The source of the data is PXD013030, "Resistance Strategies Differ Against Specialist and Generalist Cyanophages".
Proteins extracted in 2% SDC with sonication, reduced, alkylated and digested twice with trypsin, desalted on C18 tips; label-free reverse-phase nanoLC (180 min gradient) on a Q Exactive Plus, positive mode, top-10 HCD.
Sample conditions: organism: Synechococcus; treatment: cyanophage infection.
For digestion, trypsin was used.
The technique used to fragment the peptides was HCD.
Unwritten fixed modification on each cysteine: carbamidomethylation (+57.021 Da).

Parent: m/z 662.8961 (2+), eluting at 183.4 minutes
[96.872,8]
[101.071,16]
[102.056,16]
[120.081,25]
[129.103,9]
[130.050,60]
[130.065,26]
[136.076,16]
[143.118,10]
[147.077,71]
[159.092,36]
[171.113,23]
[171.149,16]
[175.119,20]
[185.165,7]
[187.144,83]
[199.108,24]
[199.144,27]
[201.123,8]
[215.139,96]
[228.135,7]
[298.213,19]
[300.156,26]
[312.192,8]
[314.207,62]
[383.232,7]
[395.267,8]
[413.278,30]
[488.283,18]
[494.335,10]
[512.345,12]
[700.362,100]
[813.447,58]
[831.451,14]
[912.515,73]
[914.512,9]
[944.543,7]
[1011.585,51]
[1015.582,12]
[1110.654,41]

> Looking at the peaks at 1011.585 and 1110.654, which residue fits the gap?
Measured gap 99.069 versus residue mass 99.068: a match to valine (V).

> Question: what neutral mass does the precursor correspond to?
The neutral mass is 1323.778 Da, from (m/z − 1.00728) × 2.

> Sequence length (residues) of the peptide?
Number of residues: 12.

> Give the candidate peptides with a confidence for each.
TIVVVLPDLAER
Confidence in the match: very high, 99%

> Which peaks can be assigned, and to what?
175.12 -> y1, 488.28 -> y4, 700.36 -> y6, 813.45 -> y7, 912.52 -> y8, 1011.59 -> y9, 1110.65 -> y10, 215.14 -> b2, 314.21 -> b3, 413.28 -> b4, 512.35 -> b5, 395.27 -> b4-H2O, 494.34 -> b5-H2O, 187.14 -> a2, 171.15 -> int(VV-CO), 199.14 -> int(VV), 298.21 -> int(VVV), 300.16 -> int(DLA), 102.06 -> E immonium